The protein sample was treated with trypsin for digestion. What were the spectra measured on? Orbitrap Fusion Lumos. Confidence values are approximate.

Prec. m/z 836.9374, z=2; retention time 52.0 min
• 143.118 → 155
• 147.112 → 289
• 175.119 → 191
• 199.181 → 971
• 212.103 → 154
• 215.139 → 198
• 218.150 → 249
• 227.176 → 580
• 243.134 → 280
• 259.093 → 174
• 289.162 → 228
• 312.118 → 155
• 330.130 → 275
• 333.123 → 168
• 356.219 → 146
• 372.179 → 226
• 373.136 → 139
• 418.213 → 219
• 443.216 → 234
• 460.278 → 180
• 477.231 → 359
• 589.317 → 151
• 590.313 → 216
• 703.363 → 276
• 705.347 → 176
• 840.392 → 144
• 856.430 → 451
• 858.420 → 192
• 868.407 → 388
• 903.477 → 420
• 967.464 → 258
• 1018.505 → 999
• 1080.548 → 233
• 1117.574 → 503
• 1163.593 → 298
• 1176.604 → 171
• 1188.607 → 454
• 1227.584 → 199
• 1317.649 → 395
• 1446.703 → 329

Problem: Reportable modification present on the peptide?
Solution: No modification to report.

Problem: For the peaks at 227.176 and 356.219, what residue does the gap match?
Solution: Gap of 129.043 observed, consistent with residue mass 129.043 for glutamate (E).

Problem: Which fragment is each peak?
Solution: 147.11 [y1+ +K]; 218.15 [y2+ +A]; 460.28 [y4+ +EI]; 589.32 [y5+ +E]; 703.36 [y6+ +N]; 903.48 [y8+ +SL]; 1018.51 [y9+ +D]; 1117.57 [y10+ +V]; 1188.61 [y11+ +A]; 1317.65 [y12+ +E]; 1446.70 [y13+ +E]; 227.18 [b2+ +IL]; 356.22 [b3+ +E]; 199.18 [a2+]; 215.14 [internal-LE-CO]; 243.13 [internal-LE]; 259.09 [internal-EE]; 312.12 [internal-EEA-H2O]; 330.13 [internal-EEA]; 372.18 [internal-LEE]; 373.14 [internal-NEE]; 443.22 [internal-LEEA]

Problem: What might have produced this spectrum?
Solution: ILEEAVDSLNEEIAK (secure)